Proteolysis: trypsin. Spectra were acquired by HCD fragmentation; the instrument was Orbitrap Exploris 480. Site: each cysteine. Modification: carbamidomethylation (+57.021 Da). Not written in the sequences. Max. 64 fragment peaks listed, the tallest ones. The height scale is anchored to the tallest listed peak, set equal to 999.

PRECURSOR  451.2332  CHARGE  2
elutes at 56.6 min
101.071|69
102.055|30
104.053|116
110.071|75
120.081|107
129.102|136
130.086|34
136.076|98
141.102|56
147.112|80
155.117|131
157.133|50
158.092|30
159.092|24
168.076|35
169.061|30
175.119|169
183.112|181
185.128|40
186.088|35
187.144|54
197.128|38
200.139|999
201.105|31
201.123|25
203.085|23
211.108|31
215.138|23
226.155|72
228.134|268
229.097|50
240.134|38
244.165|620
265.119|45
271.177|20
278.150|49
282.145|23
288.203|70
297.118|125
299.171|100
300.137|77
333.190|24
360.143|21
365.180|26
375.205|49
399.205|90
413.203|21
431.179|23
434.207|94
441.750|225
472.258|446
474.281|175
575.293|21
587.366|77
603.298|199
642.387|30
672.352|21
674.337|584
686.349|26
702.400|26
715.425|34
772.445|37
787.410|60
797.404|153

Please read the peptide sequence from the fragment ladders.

The neutral mass of the precursor (m/z 451.2332, 2+) is 900.452 Da.

y series (read from the C-terminus; start 19.018, water plus a proton):
y1 147.112: +128.094 = K
y2 244.165: +97.053 = P
y3 375.205: +131.040 = M
y4 472.258: +97.053 = P
y5 603.298: +131.040 = M
y6 674.337: +71.039 = A
Between the last y ion and the whole peptide (MH+): 227.12 = perhaps A + R, or L/I + N, or Q + V (order unknown)

b series, read from the N-terminus, beginning at a proton (1.007):
b2 228.134: +227.127 = perhaps A + R, or L/I + N, or Q + V (order unknown)
b3 299.171: +71.037 = A

That gives (227.127 Da)AMPMPK; these steps do not settle the rest.

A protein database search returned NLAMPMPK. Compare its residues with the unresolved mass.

227.127 Da is NL, whose residues add up to 227.127.
Total: 900.456 Da calculated, 900.452 Da from the precursor.

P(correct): 99%
Peak identities: 104.053 = M immonium, 129.102 = y_1-H2O, 130.086 = y_1-NH3, 147.112 = y_1, 157.133 = int. LA-CO, 185.128 = int. LA, 200.139 = a_2, 203.085 = int. AM, 211.108 = b_2-NH3, 226.155 = y_2-H2O, 228.134 = b_2, 244.165 = y_2, 271.177 = a_3, 282.145 = b_3-NH3, 299.171 = b_3, 300.137 = int. AMP, 360.143 = int. MPM, 375.205 = y_3, 431.179 = int. AMPM, 472.258 = y_4, 603.298 = y_5, 674.337 = y_6
Further peaks fit a co-eluting peptide: QGQIWIR (2+), giving 175.119 = y_1, 186.088 = b_2, 288.203 = y_2, 474.281 = y_3, 587.366 = y_4, 715.425 = y_5, 772.445 = y_6